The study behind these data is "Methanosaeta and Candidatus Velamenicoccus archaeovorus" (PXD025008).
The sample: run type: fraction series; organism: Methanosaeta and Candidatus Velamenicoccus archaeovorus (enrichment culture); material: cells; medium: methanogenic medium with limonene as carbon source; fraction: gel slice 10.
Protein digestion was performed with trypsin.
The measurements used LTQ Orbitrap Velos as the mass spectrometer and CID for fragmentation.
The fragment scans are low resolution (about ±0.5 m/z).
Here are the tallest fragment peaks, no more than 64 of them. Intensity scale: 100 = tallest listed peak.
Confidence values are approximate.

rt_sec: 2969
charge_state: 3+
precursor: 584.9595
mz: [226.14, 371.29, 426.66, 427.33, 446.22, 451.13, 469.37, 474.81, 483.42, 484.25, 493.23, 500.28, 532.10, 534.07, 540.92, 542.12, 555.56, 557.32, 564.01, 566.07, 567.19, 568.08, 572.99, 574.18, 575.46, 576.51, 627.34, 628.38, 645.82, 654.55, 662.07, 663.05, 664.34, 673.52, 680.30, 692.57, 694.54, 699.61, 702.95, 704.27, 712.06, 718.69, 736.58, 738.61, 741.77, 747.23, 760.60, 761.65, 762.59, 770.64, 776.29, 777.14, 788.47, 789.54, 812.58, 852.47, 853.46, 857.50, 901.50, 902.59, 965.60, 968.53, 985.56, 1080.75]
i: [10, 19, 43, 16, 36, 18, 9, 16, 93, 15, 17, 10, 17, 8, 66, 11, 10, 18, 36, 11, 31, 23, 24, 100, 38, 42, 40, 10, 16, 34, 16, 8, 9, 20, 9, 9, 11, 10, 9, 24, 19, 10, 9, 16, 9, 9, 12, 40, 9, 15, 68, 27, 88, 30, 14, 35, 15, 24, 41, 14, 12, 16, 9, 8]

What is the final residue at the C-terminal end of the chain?
That is arginine (R).

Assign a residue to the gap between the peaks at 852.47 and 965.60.
Gap 113.13: leucine or isoleucine (L/I), residue mass 113.08.

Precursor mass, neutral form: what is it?
M = (m/z − 1.00728) × 3 = 1751.857 Da.

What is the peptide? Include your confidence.
FHLDNPQIDVQDVGR (0.99)

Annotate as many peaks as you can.
426.66 b(7)++; 446.22 y(4); 483.42 b(8)++; 540.92 b(9)++; 557.32 y(5)-NH3; 564.01 y(10)++; 574.18 y(5); 627.34 b(5); 628.38 b(5) iso1; 654.55 b(11)++; 673.52 y(6); 702.95 b(12)-H2O++; 712.06 b(12)++; 761.65 b(13)++; 788.47 y(7); 789.54 y(7) iso1; 852.47 b(7); 853.46 b(7) iso1; 901.50 y(8); 902.59 y(8) iso1; 965.60 b(8)